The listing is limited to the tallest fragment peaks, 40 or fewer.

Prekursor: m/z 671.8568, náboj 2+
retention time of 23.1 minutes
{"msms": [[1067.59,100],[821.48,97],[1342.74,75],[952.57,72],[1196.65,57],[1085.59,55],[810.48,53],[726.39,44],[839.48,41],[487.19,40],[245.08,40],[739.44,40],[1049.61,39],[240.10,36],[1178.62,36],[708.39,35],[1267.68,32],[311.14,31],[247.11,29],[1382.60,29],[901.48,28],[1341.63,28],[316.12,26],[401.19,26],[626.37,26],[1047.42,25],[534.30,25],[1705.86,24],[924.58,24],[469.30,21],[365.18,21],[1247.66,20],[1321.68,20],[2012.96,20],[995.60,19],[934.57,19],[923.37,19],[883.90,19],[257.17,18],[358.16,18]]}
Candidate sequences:
  EQAIRQILDEAG (prob. 0.99)
Mods: none
Monoisotopic mass: 1341.6888 Da
Matched intensity: 52%
Cleavages seen: 8 of 11
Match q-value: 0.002
From protein: Vinculin (VCL, P18206)
Observed mass: 1341.699 Da
Order taken from the database: E1-Q2, A3-I4, R5-Q6
Peak identities: internal DE = 245.08, b3-H2O = 311.14, internal DEA = 316.12, b9(2+) = 534.30, b6-H2O = 708.39, b6 = 726.39, b7-H2O = 821.48, b7 = 839.48, y8 = 901.48, a8 = 924.58, b8 = 952.57, b9 = 1067.59, y10 = 1085.59, b10-H2O = 1178.62, b10 = 1196.65, b11 = 1267.68

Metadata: Organism of origin: Homo sapiens. The experiment did not involve protease digestion of the sample. Run on TripleTOF 5600.